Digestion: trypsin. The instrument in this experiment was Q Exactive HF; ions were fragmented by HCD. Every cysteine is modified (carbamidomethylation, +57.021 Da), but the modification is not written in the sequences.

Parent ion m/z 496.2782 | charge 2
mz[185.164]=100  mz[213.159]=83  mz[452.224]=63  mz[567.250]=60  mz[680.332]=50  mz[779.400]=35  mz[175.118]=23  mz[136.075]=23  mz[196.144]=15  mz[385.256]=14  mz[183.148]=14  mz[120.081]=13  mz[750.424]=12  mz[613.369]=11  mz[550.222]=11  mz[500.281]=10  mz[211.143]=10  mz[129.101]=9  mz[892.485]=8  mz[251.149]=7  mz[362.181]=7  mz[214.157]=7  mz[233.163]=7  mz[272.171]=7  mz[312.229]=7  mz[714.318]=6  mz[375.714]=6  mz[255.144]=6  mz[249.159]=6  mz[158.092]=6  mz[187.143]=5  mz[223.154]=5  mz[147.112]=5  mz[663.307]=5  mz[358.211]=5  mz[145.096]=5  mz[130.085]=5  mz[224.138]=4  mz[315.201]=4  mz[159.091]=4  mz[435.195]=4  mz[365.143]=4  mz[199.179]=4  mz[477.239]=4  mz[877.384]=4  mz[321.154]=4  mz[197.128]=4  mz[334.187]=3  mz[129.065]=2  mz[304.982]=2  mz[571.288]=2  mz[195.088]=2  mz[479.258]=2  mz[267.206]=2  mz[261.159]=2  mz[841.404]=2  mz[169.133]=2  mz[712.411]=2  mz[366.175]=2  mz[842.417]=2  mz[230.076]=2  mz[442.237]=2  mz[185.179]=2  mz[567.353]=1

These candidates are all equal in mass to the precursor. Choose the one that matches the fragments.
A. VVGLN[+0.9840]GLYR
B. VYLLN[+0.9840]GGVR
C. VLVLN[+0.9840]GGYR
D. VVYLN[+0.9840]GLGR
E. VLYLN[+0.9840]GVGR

Answer: C, VLVLN[+0.9840]GGYR. Count of matched b and y ions: 2 for A, 2 for B, 8 for C, 2 for D and 4 for E.

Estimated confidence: 0.99
Explained peaks:
136.08 → imm. Y
158.09 → y1-17
175.12 → y1
185.16 → a2
213.16 → b2
230.08 → N[+0.9840]GG internal
312.23 → b3
321.15 → y2-17
435.20 → y4-17
452.22 → y4
550.22 → y5-17
567.25 → y5
663.31 → y6-17
680.33 → y6
779.40 → y7
892.49 → y8